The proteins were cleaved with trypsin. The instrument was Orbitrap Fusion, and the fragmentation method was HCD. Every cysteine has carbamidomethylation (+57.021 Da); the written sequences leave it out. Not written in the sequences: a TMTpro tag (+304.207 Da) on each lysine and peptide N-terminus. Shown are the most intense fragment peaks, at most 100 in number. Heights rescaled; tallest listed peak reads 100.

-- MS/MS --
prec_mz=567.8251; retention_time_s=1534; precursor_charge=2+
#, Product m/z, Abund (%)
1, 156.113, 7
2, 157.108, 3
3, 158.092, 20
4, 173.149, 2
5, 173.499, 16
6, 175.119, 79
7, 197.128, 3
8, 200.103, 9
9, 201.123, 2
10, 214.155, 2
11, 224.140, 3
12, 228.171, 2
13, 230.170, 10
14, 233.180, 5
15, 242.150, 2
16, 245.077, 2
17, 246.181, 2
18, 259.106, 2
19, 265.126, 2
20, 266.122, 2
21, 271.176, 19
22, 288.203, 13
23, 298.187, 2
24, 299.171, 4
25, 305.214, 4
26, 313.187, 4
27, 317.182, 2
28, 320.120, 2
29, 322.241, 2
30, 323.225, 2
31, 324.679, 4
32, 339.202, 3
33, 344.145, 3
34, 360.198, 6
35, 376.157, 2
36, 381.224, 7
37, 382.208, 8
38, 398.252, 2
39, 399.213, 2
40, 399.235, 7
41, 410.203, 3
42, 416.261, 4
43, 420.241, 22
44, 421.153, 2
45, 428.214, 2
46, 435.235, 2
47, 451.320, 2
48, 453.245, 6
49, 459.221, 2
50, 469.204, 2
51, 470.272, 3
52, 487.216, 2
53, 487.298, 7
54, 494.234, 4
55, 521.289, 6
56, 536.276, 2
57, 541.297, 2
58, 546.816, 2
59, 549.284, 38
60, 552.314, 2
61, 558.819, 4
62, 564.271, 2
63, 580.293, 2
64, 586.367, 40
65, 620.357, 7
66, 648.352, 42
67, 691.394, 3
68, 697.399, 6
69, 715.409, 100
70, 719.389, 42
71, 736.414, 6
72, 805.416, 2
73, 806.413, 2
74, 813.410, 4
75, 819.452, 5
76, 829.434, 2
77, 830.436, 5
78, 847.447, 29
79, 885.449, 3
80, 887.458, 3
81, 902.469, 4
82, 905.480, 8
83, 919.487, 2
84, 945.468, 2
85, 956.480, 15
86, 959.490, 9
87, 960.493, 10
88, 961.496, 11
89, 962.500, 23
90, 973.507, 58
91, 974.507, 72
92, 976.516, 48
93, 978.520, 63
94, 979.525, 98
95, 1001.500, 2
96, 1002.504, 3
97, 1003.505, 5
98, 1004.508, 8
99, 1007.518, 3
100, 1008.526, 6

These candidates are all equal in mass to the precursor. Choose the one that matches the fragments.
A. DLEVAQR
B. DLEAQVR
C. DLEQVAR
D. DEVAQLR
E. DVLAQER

Answer: D, DEVAQLR.

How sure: 0.99
Ions assigned:
157.11  y1-H2O
158.09  y1-NH3
175.12  y1
200.10  AQ internal
214.16  QL-CO internal
242.15  QL internal
271.18  y2-NH3
288.20  y2
299.17  VAQ internal
305.21  whole tag
313.19  AQL internal
398.25  y3-H2O
399.24  y3-NH3
416.26  y3
420.24  b1
428.21  EVAQ internal
470.27  y4-NH3
487.30  y4
521.29  a2
549.28  b2
558.82  precursor-H2O(2+)
586.37  y5
620.36  a3
648.35  b3
691.39  a4
697.40  y6-H2O
715.41  y6
719.39  b4
819.45  a5
829.43  b5-H2O
847.45  b5